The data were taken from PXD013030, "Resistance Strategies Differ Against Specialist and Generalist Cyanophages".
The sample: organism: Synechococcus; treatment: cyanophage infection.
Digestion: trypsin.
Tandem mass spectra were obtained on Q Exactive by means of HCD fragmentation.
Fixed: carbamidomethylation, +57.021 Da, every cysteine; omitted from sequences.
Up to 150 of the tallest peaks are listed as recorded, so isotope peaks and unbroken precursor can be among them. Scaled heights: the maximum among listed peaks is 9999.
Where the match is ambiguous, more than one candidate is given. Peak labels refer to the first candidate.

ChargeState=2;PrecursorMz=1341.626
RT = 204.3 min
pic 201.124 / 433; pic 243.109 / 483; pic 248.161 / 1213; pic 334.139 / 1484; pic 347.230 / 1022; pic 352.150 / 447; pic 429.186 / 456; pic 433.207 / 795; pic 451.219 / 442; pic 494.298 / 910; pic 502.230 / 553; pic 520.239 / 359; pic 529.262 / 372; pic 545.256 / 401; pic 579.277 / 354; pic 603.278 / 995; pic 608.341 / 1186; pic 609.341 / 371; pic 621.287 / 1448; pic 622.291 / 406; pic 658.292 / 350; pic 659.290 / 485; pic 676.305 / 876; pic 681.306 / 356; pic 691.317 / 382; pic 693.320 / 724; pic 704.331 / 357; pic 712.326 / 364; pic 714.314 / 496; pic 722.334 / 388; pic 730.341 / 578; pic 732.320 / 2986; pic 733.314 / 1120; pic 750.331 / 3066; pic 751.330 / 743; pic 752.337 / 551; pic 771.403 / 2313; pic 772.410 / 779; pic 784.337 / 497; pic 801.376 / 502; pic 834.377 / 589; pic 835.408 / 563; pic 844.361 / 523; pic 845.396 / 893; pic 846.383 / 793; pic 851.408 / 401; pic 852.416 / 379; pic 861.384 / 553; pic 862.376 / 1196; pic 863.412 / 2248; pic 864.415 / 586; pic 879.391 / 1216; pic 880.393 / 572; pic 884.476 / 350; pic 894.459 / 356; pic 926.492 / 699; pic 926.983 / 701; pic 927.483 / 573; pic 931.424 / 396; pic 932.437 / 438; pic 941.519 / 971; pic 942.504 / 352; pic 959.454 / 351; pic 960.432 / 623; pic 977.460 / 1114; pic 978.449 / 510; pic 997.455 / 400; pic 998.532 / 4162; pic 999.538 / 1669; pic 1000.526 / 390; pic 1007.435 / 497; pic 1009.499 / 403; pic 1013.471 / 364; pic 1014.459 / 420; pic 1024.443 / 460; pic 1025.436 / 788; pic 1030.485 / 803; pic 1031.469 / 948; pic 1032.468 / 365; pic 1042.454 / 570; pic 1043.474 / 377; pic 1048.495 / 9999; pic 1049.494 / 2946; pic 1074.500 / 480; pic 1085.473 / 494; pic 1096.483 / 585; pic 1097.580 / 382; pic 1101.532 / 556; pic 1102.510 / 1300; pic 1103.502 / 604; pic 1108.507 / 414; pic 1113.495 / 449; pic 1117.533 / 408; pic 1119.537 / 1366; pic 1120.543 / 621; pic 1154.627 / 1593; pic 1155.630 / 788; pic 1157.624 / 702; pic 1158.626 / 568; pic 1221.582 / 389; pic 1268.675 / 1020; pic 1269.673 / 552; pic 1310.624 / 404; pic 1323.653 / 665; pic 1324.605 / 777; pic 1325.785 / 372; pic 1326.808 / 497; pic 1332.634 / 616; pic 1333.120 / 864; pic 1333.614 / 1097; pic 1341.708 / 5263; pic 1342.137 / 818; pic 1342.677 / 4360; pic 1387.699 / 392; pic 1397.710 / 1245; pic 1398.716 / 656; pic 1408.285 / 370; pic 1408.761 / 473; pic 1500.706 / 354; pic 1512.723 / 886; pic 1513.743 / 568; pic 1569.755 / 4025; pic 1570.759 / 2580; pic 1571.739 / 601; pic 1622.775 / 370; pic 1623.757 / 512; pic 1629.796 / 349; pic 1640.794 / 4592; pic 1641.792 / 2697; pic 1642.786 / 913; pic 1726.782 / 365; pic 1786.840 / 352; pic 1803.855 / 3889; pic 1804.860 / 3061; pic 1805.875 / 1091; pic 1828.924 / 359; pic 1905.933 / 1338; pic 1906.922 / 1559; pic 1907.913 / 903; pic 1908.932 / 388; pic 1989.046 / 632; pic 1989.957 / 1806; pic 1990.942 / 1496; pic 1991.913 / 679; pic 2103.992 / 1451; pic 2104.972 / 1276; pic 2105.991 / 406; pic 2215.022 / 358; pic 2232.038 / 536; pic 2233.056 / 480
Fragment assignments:
ion	m/z
y2	248.161
y3	347.230
y4	494.298
y5	608.341
y6	771.403
y8	941.519
y9	998.532
y11	1154.627
y12	1268.675
y13	1397.710
y14	1512.723
y15	1569.755
y16	1640.794
y17	1803.855
y18	1989.957
y19	2103.992
y20	2232.038
b3	352.150
b4	451.219
b5	579.277
b6	693.320
b7	879.391
b8	1042.454
b9	1113.495
y16-H2O	1622.775
y16-NH3	1623.757
y17-NH3	1786.840
y20-NH3	2215.022
b3-H2O	334.139
b4-H2O	433.207
b7-H2O	861.384
b7-NH3	862.376
b8-H2O	1024.443
b8-NH3	1025.436
b9-NH3	1096.483
a7	851.408
parent-H2O 2+	1332.634
int. TV	201.124
int. QN	243.109
int. QNW	429.186
y5 iso1	609.341
y6 iso1	772.410
a7 iso1	852.416
b7 iso1	880.393
y9 iso1	999.538
y11 iso1	1155.630
y12 iso1	1269.673
y13 iso1	1398.716
y15 iso1	1570.759
y16 iso1	1641.792
y16 iso2	1642.786
y17 iso1	1804.860
y17 iso2	1805.875
y20 iso1	2233.056
Hits:
- YSTVQNWYAGDENGVGGIYNFVTK: 99%
Molecular formula: C122H172N30O39; Cleavages seen: 18 of 23